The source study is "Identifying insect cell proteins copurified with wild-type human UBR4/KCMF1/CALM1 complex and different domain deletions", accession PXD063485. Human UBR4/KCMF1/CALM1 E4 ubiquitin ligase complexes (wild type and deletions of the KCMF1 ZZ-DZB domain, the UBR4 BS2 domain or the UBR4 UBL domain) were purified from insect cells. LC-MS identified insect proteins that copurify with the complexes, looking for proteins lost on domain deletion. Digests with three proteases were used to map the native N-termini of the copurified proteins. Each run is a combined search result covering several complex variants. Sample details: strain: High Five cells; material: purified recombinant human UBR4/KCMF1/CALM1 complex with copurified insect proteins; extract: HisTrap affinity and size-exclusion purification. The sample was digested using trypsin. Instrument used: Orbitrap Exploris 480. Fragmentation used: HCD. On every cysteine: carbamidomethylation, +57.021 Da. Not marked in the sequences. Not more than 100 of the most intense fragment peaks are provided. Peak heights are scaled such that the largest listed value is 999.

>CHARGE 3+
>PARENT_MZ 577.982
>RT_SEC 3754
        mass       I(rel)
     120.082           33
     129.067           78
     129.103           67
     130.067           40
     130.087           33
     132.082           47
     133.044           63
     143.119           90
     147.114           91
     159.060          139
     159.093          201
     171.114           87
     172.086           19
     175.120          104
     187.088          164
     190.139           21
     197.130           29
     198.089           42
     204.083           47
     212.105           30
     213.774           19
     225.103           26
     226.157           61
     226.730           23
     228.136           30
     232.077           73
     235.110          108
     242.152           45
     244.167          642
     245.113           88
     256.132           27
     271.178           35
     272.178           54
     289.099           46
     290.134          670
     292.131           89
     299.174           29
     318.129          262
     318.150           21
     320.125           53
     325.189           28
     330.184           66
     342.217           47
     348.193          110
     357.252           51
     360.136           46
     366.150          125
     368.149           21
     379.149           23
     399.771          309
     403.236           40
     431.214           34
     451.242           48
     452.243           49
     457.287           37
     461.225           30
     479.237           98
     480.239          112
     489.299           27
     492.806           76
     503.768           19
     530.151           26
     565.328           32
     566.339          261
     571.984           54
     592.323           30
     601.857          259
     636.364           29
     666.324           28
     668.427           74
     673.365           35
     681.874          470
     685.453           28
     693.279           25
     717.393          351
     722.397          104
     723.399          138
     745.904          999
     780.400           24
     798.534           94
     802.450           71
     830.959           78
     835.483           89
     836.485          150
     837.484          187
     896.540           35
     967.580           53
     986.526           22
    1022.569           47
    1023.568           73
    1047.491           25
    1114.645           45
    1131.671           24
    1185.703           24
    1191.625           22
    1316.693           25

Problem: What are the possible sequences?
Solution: AGLGACAFADLGALLRR (0.99)

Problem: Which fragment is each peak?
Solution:
* 120.082 = imm. F
* 129.067 = b2
* 133.044 = imm. C(cam)
* 175.120 = y1
* 228.136 = internal-GLG
* 242.152 = b3
* 271.178 = a4
* 289.099 = internal-GAC
* 299.174 = b4
* 360.136 = internal-GACA
* 379.149 = internal-CAF
* 399.771 = y7++
* 457.287 = y8++
* 492.806 = y9++
* 566.339 = y10++
* 571.984 = p-H2O+++
* 601.857 = y11++
* 668.427 = y6-NH3
* 673.365 = y12-NH3++
* 681.874 = y12++
* 685.453 = y6
* 717.393 = y13++
* 745.904 = y14++
* 798.534 = y7
* 802.450 = y15++
* 830.959 = y16++
* 896.540 = y8-NH3
* 967.580 = y9-NH3
* 1047.491 = b11
* 1114.645 = y10-NH3
* 1131.671 = y10